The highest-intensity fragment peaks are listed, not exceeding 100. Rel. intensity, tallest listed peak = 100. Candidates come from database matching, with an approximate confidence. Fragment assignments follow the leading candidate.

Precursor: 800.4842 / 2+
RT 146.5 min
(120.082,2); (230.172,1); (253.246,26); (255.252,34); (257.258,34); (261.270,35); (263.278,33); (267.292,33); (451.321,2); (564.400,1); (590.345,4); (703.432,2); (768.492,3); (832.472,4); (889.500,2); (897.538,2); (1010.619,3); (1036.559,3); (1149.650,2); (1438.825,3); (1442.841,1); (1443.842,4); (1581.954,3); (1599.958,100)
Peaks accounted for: immonium F (120.08); y1 (451.32); y2 (564.40); b3 (590.35); b4 (703.43); y4 (768.49); b5 (832.47); b6 (889.50); y5 (897.54); y6 (1010.62); b7 (1036.56); b8 (1149.65); prec (1599.96)
Proposed peptides:
1. [TMTpro]-GLDLEGFLK[TMTpro], fairly confident, 90%
Modifications: a TMTpro tag on the N-terminus and a TMTpro tag on K9 | Calculated monoisotopic mass: 1598.9529 Da | Precursor mass error: +0.6 ppm | Bond coverage: 6 of 8 | Protein: Aspartate aminotransferase (Got1, G3GZZ0) | Protein's organism: Cricetulus griseus | Order not fixed by the main ion series: G1-D3

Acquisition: The sample was prepared from Cricetulus griseus. Sample conditions: run type: fraction series; strain: CHO-K1 GS; material: cells; extract: tryptic peptides, high pH reversed-phase fraction; fraction: fraction 3. Proteolysis: trypsin. The instrument used was timsTOF Pro.